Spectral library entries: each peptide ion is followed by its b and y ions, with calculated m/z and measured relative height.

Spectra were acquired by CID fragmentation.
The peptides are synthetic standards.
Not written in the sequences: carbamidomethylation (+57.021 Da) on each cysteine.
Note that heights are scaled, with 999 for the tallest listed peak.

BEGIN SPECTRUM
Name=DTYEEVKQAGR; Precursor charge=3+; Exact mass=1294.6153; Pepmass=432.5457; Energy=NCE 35
<p m="175.119" h="60"/> = y1;
<p m="217.082" h="140"/> = b2;
<p m="232.140" h="30"/> = y2;
<p m="280.169" h="40"/> = y5++;
<p m="303.178" h="50"/> = y3;
<p m="329.703" h="130"/> = y6++;
<p m="380.145" h="20"/> = b3;
<p m="394.225" h="110"/> = y7++;
<p m="458.746" h="200"/> = y8++;
<p m="497.230" h="20"/> = b8++;
<p m="509.188" h="20"/> = b4;
<p m="532.748" h="20"/> = b9++;
<p m="540.278" h="999"/> = y9++;
<p m="561.259" h="40"/> = b10++;
<p m="590.801" h="20"/> = y10++;
<p m="737.299" h="10"/> = b6
END SPECTRUM

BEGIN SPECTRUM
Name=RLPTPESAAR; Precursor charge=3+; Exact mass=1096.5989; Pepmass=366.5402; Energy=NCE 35
<p m="175.119" h="13"/> = y1;
<p m="202.616" h="93"/> = y4++;
<p m="234.650" h="107"/> = b4++;
<p m="246.156" h="120"/> = y2;
<p m="267.138" h="27"/> = y5++;
<p m="270.192" h="80"/> = b2;
<p m="283.176" h="67"/> = b5++;
<p m="315.664" h="999"/> = y6++;
<p m="317.193" h="120"/> = y3;
<p m="347.698" h="346"/> = b6++;
<p m="391.214" h="120"/> = b7++;
<p m="404.225" h="546"/> = y4;
<p m="414.714" h="13"/> = y8++;
<p m="426.732" h="80"/> = b8++;
<p m="462.251" h="27"/> = b9++;
<p m="468.293" h="733"/> = b4;
<p m="533.268" h="133"/> = y5;
<p m="630.321" h="67"/> = y6;
<p m="694.388" h="40"/> = b6
END SPECTRUM

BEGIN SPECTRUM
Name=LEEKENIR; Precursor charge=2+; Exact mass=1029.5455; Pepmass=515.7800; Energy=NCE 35
<p m="175.119" h="88"/> = y1;
<p m="243.134" h="353"/> = b2;
<p m="288.203" h="88"/> = y2;
<p m="330.195" h="88"/> = y5++;
<p m="372.177" h="132"/> = b3;
<p m="394.717" h="911"/> = y6++;
<p m="402.246" h="264"/> = y3;
<p m="459.238" h="235"/> = y7++;
<p m="500.271" h="44"/> = b4;
<p m="531.289" h="676"/> = y4;
<p m="629.314" h="88"/> = b5;
<p m="659.383" h="543"/> = y5;
<p m="743.357" h="29"/> = b6;
<p m="788.426" h="999"/> = y6;
<p m="856.441" h="73"/> = b7;
<p m="917.469" h="59"/> = y7
END SPECTRUM

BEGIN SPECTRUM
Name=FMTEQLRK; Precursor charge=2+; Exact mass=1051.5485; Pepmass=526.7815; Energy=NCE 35
<p m="279.116" h="115"/> = b2;
<p m="303.214" h="65"/> = y2;
<p m="380.164" h="82"/> = b3;
<p m="387.727" h="540"/> = y6++;
<p m="416.298" h="147"/> = y3;
<p m="453.729" h="213"/> = b7++;
<p m="509.206" h="328"/> = b4;
<p m="544.357" h="246"/> = y4;
<p m="637.265" h="16"/> = b5;
<p m="673.399" h="229"/> = y5;
<p m="750.349" h="33"/> = b6;
<p m="774.447" h="999"/> = y6;
<p m="905.487" h="82"/> = y7;
<p m="906.450" h="197"/> = b7
END SPECTRUM

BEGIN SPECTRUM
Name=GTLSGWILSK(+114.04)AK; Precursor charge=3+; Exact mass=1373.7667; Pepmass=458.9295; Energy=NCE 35
<p m="159.076" h="40"/> = b2;
<p m="218.150" h="30"/> = y2;
<p m="274.164" h="30"/> = y4++;
<p m="330.706" h="140"/> = y5++;
<p m="359.193" h="30"/> = b4;
<p m="387.248" h="20"/> = y6++;
<p m="480.287" h="10"/> = y7++;
<p m="508.798" h="120"/> = y8++;
<p m="547.320" h="180"/> = y4;
<p m="552.314" h="240"/> = y9++;
<p m="579.319" h="10"/> = b10++;
<p m="602.293" h="20"/> = b6;
<p m="608.856" h="999"/> = y10++;
<p m="660.404" h="90"/> = y5;
<p m="715.377" h="40"/> = b7
END SPECTRUM

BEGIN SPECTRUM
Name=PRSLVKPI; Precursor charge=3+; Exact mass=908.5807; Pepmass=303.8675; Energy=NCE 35
<p m="127.584" h="125"/> = b2++;
<p m="132.102" h="62"/> = y1;
<p m="171.100" h="250"/> = b3++;
<p m="227.642" h="687"/> = b4++;
<p m="229.155" h="999"/> = y2;
<p m="254.161" h="500"/> = b2;
<p m="277.176" h="125"/> = b5++;
<p m="341.193" h="687"/> = b3;
<p m="357.250" h="812"/> = y3;
<p m="389.750" h="375"/> = b7++;
<p m="406.771" h="500"/> = y7++;
<p m="454.277" h="749"/> = b4;
<p m="456.318" h="937"/> = y4;
<p m="553.346" h="187"/> = b5
END SPECTRUM

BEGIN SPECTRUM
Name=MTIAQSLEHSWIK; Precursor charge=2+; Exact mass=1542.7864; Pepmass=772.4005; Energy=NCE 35
<p m="233.095" h="34"/> = b2;
<p m="260.197" h="101"/> = y2;
<p m="346.180" h="67"/> = b3;
<p m="400.208" h="11"/> = y6++;
<p m="417.217" h="123"/> = b4;
<p m="446.276" h="146"/> = y3;
<p m="456.751" h="34"/> = y7++;
<p m="500.267" h="34"/> = y8++;
<p m="506.250" h="22"/> = b9++;
<p m="533.308" h="438"/> = y4;
<p m="545.275" h="79"/> = b5;
<p m="564.296" h="56"/> = y9++;
<p m="599.814" h="528"/> = y10++;
<p m="632.307" h="56"/> = b6;
<p m="642.806" h="79"/> = b11++;
<p m="656.356" h="786"/> = y11++;
<p m="670.367" h="483"/> = y5;
<p m="699.348" h="56"/> = b12++;
<p m="706.880" h="292"/> = y12++;
<p m="745.391" h="146"/> = b7;
<p m="799.410" h="471"/> = y6;
<p m="874.434" h="67"/> = b8;
<p m="912.494" h="393"/> = y7;
<p m="999.526" h="999"/> = y8;
<p m="1011.493" h="303"/> = b9;
<p m="1098.525" h="225"/> = b10;
<p m="1127.584" h="460"/> = y9;
<p m="1198.621" h="460"/> = y10;
<p m="1284.604" h="202"/> = b11;
<p m="1311.706" h="79"/> = y11;
<p m="1397.688" h="404"/> = b12;
<p m="1412.753" h="11"/> = y12
END SPECTRUM

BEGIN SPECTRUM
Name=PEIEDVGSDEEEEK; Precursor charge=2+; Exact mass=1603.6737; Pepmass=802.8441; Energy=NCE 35
<p m="227.103" h="40"/> = b2;
<p m="276.155" h="60"/> = y2;
<p m="340.187" h="120"/> = b3;
<p m="405.198" h="30"/> = y3;
<p m="469.229" h="170"/> = b4;
<p m="511.220" h="10"/> = y9++;
<p m="534.241" h="70"/> = y4;
<p m="584.256" h="310"/> = b5;
<p m="633.254" h="20"/> = y11++;
<p m="663.283" h="110"/> = y5;
<p m="683.325" h="210"/> = b6;
<p m="689.796" h="50"/> = y12++;
<p m="740.346" h="60"/> = b7;
<p m="754.318" h="40"/> = y13++;
<p m="778.310" h="100"/> = y6;
<p m="827.378" h="20"/> = b8;
<p m="865.342" h="180"/> = y7;
<p m="922.364" h="999"/> = y8;
<p m="942.405" h="80"/> = b9;
<p m="1021.432" h="350"/> = y9;
<p m="1071.448" h="40"/> = b10;
<p m="1136.459" h="300"/> = y10;
<p m="1200.490" h="40"/> = b11;
<p m="1265.502" h="230"/> = y11;
<p m="1329.533" h="60"/> = b12;
<p m="1378.586" h="210"/> = y12;
<p m="1458.575" h="30"/> = b13;
<p m="1507.628" h="20"/> = y13
END SPECTRUM

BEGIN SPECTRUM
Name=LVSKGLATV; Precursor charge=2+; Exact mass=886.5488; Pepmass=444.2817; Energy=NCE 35
<p m="213.160" h="310"/> = b2;
<p m="219.134" h="60"/> = y2;
<p m="290.171" h="40"/> = y3;
<p m="300.192" h="10"/> = b3;
<p m="385.742" h="70"/> = b8++;
<p m="428.287" h="10"/> = b4;
<p m="588.372" h="20"/> = y6;
<p m="598.392" h="70"/> = b6;
<p m="669.429" h="90"/> = b7;
<p m="675.404" h="999"/> = y7;
<p m="770.477" h="110"/> = b8;
<p m="774.472" h="30"/> = y8
END SPECTRUM

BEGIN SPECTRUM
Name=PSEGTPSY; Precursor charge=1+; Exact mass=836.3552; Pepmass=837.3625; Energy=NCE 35
<p m="269.113" h="54"/> = y2;
<p m="314.135" h="108"/> = b3;
<p m="366.166" h="742"/> = y3;
<p m="371.156" h="54"/> = b4;
<p m="467.214" h="108"/> = y4;
<p m="472.204" h="999"/> = b5;
<p m="524.235" h="54"/> = y5;
<p m="569.257" h="81"/> = b6;
<p m="653.278" h="135"/> = y6;
<p m="656.289" h="203"/> = b7;
<p m="740.310" h="54"/> = y7
END SPECTRUM